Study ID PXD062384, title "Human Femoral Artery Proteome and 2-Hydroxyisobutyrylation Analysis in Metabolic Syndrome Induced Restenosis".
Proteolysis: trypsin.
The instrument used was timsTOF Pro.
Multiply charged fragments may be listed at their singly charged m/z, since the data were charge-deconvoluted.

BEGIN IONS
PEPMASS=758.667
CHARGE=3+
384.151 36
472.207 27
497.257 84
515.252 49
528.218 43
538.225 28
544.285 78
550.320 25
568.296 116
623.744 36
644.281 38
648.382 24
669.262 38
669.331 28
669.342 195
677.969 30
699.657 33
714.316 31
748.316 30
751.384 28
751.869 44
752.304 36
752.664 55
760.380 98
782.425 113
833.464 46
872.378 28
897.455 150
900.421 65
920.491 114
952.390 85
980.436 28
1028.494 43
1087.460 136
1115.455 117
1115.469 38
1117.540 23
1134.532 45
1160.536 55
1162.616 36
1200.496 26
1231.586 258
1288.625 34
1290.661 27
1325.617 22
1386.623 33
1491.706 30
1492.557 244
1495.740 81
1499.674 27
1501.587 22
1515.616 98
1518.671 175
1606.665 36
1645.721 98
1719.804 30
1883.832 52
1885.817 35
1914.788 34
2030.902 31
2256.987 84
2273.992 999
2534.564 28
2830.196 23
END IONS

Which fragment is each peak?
{"y4+": 497.257, "y5+": 568.296, "y6+": 669.342, "y7+": 782.425, "y8+": 897.455, "y9+": 1028.494, "y14+": 1645.721, "y16+": 1883.832, "y17+": 2030.902, "b4+": 528.218, "b8+": 952.390, "b9+": 1115.455, "b10++": 623.744, "b12+": 1492.557, "b16+": 1914.788, "b6-H2O+": 748.316, "a9+": 1087.460, "parent-H2O+++": 752.664, "parent+": 2273.992}

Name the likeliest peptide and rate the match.
DQFHTHEGYMMDLTAHQGR (secure, 99%)

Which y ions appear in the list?
y4, y5, y6, y7, y8, y9, y14, y16 and y17.